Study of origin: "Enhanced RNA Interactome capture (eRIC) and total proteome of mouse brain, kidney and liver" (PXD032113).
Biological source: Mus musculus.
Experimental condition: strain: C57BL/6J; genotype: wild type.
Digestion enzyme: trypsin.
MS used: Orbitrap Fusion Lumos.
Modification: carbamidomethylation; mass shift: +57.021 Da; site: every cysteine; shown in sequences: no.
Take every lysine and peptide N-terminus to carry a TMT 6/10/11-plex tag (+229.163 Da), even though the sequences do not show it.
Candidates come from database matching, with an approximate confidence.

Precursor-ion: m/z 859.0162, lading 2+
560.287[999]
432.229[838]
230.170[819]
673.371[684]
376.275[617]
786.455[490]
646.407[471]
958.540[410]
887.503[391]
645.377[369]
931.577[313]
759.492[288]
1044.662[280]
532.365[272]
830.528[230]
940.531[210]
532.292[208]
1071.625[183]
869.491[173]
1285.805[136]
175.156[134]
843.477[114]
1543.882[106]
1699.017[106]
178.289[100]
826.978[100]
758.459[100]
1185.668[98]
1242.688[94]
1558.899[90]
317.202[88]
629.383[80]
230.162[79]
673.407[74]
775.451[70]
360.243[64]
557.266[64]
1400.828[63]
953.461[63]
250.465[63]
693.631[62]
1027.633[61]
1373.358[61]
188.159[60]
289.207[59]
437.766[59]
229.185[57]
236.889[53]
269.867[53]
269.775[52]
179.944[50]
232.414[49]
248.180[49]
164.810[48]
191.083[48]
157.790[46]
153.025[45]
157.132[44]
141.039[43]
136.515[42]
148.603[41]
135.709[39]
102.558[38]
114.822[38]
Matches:
* SDQIITAINGVK 99%
Molecular formula: C70[13C]8H135N17[15N]2O23
Error: -0.5 ppm
Share of listed intensity explained: 80%
Backbone bonds with an ion: 11 of 11
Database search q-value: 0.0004
Stretches of unproven order: none
Matched peaks: intact tag 230.17, a1 289.21, b1 317.20, y1 376.28, b2 432.23, a3 532.29, y3 532.37, b3 560.29, y4-NH3 629.38, a4 645.38, y4 646.41, b4 673.37, a5 758.46, y5 759.49, b5 786.46, y6 830.53, b6-H2O 869.49, b6 887.50, y7 931.58, b7-H2O 940.53, b7 958.54, y8-NH3 1027.63, y8 1044.66, b8 1071.63, b9 1185.67, b10 1242.69, y10 1285.81, y11 1400.83